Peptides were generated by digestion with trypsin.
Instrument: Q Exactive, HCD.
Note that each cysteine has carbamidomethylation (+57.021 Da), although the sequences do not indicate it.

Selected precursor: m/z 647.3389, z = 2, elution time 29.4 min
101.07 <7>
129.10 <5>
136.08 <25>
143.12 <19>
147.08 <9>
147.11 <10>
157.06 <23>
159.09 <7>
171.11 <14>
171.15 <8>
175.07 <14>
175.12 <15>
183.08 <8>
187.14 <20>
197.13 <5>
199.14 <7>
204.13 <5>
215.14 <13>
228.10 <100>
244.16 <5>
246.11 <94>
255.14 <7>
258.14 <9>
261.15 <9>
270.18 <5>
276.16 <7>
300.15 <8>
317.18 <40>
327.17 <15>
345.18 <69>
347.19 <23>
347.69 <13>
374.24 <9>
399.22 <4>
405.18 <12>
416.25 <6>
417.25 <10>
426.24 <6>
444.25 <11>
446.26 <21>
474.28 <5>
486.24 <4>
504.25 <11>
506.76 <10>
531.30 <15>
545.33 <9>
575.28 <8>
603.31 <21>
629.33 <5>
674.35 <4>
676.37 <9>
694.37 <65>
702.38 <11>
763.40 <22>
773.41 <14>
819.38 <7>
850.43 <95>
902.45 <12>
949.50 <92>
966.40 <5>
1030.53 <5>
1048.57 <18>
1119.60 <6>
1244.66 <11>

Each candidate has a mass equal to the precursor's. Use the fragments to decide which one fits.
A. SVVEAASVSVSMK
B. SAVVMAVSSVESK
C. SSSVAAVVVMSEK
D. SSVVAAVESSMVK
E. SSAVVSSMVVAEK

(E)

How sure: 99%
Labelled peaks: 147.11 (y1), 276.16 (y2), 347.19 (y3), 446.26 (y4), 545.33 (y5), 676.37 (y6), 763.40 (y7), 850.43 (y8), 949.50 (y9), 1048.57 (y10), 1119.60 (y11), 175.07 (b2), 246.11 (b3), 345.18 (b4), 444.25 (b5), 129.10 (y1-H2O), 258.14 (y2-H2O), 157.06 (b2-H2O), 228.10 (b3-H2O), 327.17 (b4-H2O), 426.24 (b5-H2O), 147.08 (a2), 317.18 (a4), 416.25 (a5), 143.12 (internal AV-CO), 171.11 (internal AV), 171.15 (internal VV-CO), 199.14 (internal VV), 270.18 (internal AVV), 300.15 (internal VAE), 399.22 (internal VVAE), 405.18 (internal VSSM)